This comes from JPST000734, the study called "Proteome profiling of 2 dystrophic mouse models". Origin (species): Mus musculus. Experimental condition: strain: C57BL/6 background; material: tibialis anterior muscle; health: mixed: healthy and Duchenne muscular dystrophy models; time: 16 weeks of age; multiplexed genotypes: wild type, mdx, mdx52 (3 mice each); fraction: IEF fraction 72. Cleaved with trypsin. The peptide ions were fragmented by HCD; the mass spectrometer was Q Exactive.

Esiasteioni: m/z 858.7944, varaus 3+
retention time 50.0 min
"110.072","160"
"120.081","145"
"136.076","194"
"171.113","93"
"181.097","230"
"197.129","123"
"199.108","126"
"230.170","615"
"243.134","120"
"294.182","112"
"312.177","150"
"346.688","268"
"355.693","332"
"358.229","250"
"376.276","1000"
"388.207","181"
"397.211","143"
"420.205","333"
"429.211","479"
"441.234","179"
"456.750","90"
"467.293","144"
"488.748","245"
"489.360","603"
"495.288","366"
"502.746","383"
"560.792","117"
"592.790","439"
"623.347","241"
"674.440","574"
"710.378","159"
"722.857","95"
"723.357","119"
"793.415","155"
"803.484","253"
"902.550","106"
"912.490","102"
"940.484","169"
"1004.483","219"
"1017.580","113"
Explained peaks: y1 at 376.276, y2 at 489.360, y4 at 674.440, y5 at 803.484, y6 at 902.550, y7 at 1017.580, b1 at 358.229, b2 at 495.288, b3 at 623.347, b3++ at 312.177, b4 at 710.378, b4++ at 355.693, b5++ at 429.211, b6 at 1004.483, b6++ at 502.746, b10++ at 722.857, b4-H2O++ at 346.688, b5-CH4SO at 793.415, b5-H2O++ at 420.205, b6-CH4SO at 940.484, b8-H2O++ at 592.790, a2 at 467.293, int PT-CO at 171.113, int PT-H2O at 181.097, int PT at 199.108, int LE at 243.134, int PTLE at 441.234, imm H at 110.072, imm F at 120.081, whole tag at 230.170, b10++ 13C at 723.357
Top hit: [TMT6plex]-QHQSM[Oxidation]FPTLEIDVEGQLK[TMT6plex]
How sure: 99%
Lower-ranked matches: nothing close
Modified residues: a TMT 6/10/11-plex tag on the N-terminus, oxidation on M5 and a TMT 6/10/11-plex tag on K18; Intensity explained: 87%; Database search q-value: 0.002; From protein: Adenylosuccinate synthetase isozyme 1 (Adss1, P28650); Protein positions: 202-219